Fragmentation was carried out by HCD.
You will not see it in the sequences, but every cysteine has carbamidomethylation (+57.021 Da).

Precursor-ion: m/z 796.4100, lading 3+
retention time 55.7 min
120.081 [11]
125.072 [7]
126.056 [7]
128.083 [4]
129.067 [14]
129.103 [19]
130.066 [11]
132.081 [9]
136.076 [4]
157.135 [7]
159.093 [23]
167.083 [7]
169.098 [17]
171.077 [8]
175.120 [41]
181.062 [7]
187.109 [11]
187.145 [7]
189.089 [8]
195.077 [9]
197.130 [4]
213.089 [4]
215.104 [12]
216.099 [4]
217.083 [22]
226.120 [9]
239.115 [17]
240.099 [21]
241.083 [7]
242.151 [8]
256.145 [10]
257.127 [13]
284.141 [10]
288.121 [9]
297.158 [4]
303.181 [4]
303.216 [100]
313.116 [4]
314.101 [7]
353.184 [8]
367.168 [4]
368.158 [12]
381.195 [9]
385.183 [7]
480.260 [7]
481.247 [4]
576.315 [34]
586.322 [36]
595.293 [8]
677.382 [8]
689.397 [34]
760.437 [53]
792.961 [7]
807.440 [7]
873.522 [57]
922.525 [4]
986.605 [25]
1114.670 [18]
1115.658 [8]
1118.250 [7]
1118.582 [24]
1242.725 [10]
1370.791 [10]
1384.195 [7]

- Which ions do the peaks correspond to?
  {"175.120": "y1 +R", "303.216": "y2 +K", "576.315": "y5 +SAD", "689.397": "y6 +L", "760.437": "y7 +A", "873.522": "y8 +L", "986.605": "y9 +I", "1114.670": "y10 +Q", "1242.725": "y11 +Q", "1370.791": "y12 +Q", "792.961": "y14^2 +TI", "215.104": "b2 +VD", "677.382": "y12-NH3^2", "187.109": "a2", "189.089": "DT-CO internal", "216.099": "TN internal", "217.083": "DT internal", "242.151": "IQ internal", "257.127": "QQ internal", "385.183": "QQQ internal"}

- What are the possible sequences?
  VDTNDEETIQQQILALSADKR 99%

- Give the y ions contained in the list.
  y1, y2, y5, y6, y7, y8, y9, y10, y11, y12 and y14.